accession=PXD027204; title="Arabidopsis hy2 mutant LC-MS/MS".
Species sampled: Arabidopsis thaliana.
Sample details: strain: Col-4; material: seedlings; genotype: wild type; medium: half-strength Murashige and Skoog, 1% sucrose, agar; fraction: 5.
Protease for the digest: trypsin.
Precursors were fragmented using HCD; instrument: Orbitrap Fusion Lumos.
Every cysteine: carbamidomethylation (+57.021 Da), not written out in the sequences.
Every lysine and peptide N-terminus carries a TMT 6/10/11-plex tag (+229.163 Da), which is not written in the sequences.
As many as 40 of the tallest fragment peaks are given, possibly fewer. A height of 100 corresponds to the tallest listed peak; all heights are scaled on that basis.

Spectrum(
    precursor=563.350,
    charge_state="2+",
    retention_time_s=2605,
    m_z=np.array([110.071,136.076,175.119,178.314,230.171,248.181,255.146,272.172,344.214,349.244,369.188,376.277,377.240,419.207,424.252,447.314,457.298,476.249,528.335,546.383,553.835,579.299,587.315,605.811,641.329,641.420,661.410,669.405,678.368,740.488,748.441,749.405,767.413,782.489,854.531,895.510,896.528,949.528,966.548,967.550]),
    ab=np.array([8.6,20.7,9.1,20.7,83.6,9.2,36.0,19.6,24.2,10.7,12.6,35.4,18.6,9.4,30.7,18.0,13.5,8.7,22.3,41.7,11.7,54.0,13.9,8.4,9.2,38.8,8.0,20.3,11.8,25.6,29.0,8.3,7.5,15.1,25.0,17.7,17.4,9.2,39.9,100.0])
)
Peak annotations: 175.119 -> y1 +R, 272.172 -> y2 +P, 669.405 -> y6, 782.489 -> y7 +I, 344.214 -> b1 +N, 457.298 -> b2 +I, 528.335 -> b3 +A, 641.420 -> b4 +L, 740.488 -> b5 +V, 854.531 -> b6 +N, 255.146 -> y2-NH3, 369.188 -> y3-NH3, 230.171 -> tag ion
Leading candidate: NIALVNPR
Certainty: toss-up
Other possibilities: NLALVNPR - toss-up
Neutral mass: 1124.685 Da